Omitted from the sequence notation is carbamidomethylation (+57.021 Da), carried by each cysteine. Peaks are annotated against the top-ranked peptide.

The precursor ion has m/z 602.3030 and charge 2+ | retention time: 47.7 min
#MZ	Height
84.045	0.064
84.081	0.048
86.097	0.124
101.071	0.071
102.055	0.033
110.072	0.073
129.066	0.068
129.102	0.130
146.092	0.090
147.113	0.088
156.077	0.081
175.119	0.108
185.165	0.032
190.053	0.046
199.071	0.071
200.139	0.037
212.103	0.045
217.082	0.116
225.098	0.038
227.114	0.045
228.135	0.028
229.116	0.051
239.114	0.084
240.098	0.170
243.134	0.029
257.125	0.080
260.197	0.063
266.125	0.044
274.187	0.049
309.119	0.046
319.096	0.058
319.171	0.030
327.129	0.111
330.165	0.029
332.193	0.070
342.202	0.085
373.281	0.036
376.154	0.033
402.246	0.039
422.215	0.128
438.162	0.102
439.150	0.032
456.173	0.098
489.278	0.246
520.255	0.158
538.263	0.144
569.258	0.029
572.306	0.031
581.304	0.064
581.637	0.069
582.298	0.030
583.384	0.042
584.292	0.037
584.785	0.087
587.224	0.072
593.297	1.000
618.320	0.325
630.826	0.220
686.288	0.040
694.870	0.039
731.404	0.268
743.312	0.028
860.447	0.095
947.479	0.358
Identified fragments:
ion	m/z
imm(E-H2O)	84.045
imm(L/I)	86.097
a1	101.071
imm(E)	102.055
y1	175.119
internal SE-H2O	199.071
internal QV-CO	200.139
internal SE	217.082
internal QV	228.135
b2-H2O	239.114
b2-NH3	240.098
internal EL	243.134
b2	257.125
y2	274.187
b3-NH3	327.129
internal SEL	330.165
y3	402.246
y7-NH3^2	422.215
b4-NH3	456.173
y4	489.278
b5-NH3	569.258
precursor-H2O^2	593.297
y5	618.320
y6	731.404
y7	860.447
y8	947.479
Shortlist: {"QQSELQ(+0.98)SQVR": "secure, 99%"}
PTMs: deamidation on Q6; Chemical formula: C48H82N16O20; Precursor error: +1.9 ppm; Share of listed intensity explained: 60%; Bond coverage: 8 of 9; Source protein: LIM and SH3 domain protein 1 (LASP1, Q14847); Position in protein: 76-85

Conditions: Taxonomy: Homo sapiens. Sample details: material: glioblastoma cell line cells. Tandem mass spectra were obtained by HCD.